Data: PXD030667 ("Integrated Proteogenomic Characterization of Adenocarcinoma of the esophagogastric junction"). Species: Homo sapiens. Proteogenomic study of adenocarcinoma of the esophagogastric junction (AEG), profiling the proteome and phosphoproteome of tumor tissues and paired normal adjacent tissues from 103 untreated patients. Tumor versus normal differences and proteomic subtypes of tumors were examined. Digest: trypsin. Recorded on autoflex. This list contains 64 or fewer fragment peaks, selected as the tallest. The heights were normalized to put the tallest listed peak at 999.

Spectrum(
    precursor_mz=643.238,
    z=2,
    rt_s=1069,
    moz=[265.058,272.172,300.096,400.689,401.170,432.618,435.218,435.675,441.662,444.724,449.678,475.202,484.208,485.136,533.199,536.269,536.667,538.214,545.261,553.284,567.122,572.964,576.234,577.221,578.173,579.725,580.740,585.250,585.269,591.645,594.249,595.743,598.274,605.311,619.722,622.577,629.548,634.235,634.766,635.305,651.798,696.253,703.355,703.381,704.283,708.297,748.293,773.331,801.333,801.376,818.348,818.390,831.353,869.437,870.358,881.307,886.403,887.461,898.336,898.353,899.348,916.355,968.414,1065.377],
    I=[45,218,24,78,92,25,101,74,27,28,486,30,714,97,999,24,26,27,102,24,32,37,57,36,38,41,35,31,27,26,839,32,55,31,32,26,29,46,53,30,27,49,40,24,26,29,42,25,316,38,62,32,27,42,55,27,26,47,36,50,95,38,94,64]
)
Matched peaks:
| m/z | ion |
|---|---|
| 265.058 | int. PS[Phospho] |
| 272.172 | y(2)+ |
| 401.170 | y(7)++ |
| 435.675 | y(8)-H3PO4++ |
| 484.208 | y(9)-H3PO4++ |
| 485.136 | b(4)+ |
| 533.199 | y(9)++ |
| 576.234 | y(4)+ |
| 594.249 | precursor-H3PO4++ |
| 634.235 | precursor-H2O++ |
| 703.355 | y(7)-H3PO4+ |
| 704.283 | y(6)+ |
| 801.333 | y(7)+ |
| 870.358 | y(8)-H3PO4+ |
| 1065.377 | y(9)+ |
Peptide call: GYPS[Phospho]PGAHS[Phospho]PR
Probability correct: 99%
Alternatives: nothing close
Formula: C49H74N16O21P2; Calculated monoisotopic mass: 1284.4690 Da; Backbone bonds with an ion: 5 of 10; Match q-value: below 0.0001; Measured neutral mass: 1284.461 Da; Order taken from the database: G1-Y2, P3-S4, G6-A7, H8-S9, P10-R11